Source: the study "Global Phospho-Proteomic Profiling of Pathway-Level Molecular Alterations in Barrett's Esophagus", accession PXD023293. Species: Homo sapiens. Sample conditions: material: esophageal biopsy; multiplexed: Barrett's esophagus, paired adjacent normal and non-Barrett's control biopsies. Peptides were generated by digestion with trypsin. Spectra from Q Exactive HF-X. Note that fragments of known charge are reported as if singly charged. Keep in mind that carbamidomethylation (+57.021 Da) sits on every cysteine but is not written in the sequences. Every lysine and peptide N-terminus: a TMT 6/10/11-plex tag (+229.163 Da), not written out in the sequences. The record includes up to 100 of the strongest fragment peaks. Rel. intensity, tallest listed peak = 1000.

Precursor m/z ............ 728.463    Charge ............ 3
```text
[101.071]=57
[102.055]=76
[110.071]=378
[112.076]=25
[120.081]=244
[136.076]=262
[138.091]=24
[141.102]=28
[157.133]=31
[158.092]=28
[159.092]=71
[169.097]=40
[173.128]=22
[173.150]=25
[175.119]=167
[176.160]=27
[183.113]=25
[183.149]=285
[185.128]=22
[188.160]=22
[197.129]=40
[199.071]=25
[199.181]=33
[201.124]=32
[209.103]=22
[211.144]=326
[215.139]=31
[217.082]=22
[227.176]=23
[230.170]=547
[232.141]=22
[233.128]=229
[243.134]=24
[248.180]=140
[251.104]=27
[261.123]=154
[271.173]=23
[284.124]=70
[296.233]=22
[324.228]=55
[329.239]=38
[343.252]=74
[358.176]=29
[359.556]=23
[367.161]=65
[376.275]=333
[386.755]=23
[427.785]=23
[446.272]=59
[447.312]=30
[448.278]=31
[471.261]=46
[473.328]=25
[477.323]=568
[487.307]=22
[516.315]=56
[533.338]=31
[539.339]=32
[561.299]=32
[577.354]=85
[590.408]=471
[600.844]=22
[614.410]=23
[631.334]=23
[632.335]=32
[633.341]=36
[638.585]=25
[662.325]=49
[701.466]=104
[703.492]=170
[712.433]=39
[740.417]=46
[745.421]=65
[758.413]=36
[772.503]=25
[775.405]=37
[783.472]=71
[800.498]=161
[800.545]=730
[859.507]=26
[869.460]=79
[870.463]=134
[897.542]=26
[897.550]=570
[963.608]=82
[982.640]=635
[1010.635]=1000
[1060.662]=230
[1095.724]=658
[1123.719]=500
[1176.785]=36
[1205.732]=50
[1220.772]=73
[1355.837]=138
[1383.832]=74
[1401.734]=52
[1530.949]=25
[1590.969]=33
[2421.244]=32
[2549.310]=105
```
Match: RFPVAPLIPYPLITK
Confidence in the match: 0.99
Molecular formula: C102[13C]8H177N21[15N]2O22; Matched intensity: 74%; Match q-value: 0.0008; Organism: Homo sapiens
Peak assignments: 1010.635 -> b7 | 800.545 -> y5 | 1095.724 -> a8 | 982.640 -> a7 | 897.550 -> b6 | 477.323 -> y2 | 230.170 -> tag ion | 1123.719 -> b8 | 590.408 -> y3 | 376.275 -> y1 | 211.144 -> int(PL) | 183.149 -> int(PL-28) | 136.076 -> Y immonium | 120.081 -> F immonium | 1060.662 -> y7 | 233.128 -> int(PY-28) | 703.492 -> y4 | 800.498 -> b5 | 261.123 -> int(PY) | 1355.837 -> a10 | 963.608 -> y6 | 1383.832 -> b10 | 1220.772 -> b9 | 783.472 -> b5-17 | 516.315 -> b2-17 | 324.228 -> int(PLI) | 471.261 -> int(IPYP) | 197.129 -> int(PV) | 169.097 -> int(AP) | 712.433 -> b4-17 | 199.181 -> int(LI-28) | 215.139 -> int(IT) | 533.338 -> b2 | 358.176 -> int(PYP) | 141.102 -> int(AP-28) | 772.503 -> a5 | 227.176 -> int(LI)